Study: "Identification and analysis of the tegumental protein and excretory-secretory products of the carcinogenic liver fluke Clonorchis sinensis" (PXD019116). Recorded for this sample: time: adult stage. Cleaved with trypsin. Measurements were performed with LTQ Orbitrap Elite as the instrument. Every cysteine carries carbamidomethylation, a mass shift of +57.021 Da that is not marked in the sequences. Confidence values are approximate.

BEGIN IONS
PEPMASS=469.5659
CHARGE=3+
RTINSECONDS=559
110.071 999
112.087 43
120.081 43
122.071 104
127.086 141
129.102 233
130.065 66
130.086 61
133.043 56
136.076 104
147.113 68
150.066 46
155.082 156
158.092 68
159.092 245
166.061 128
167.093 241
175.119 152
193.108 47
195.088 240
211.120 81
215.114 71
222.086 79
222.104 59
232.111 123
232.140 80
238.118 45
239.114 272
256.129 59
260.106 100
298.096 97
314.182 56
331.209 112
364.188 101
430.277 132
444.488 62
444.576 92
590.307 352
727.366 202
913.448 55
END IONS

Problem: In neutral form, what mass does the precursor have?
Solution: With 1.00728 as the proton mass, (m/z − 1.00728) × 3 = 1405.676 Da.

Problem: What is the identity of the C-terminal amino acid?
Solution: The residue is arginine (R).

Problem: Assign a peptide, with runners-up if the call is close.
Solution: {"THGPTWHCVVGR": 0.99}

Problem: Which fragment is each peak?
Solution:
110.07	imm. H
112.09	imm. R-NH3
127.09	int(GP-CO)
133.04	imm. C(cam)
155.08	int(GP)
158.09	y_1-NH3+
159.09	imm. W
167.09	int(HG-CO)
175.12	y_1+
195.09	int(HG)
211.12	a_2+
215.11	y_2-NH3+
232.11	int(CV-CO)
232.14	y_2+
238.12	int(GPT-H2O)
239.11	b_2+
256.13	int(GPT)
260.11	int(CV)
298.10	int(HC)
314.18	y_3-NH3+
331.21	y_3+
364.19	y_6++
430.28	y_4+
590.31	y_5+
727.37	y_6+
913.45	y_7+

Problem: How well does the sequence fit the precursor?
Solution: Since the calculated m/z is 469.5631, the error works out to +6.1 ppm.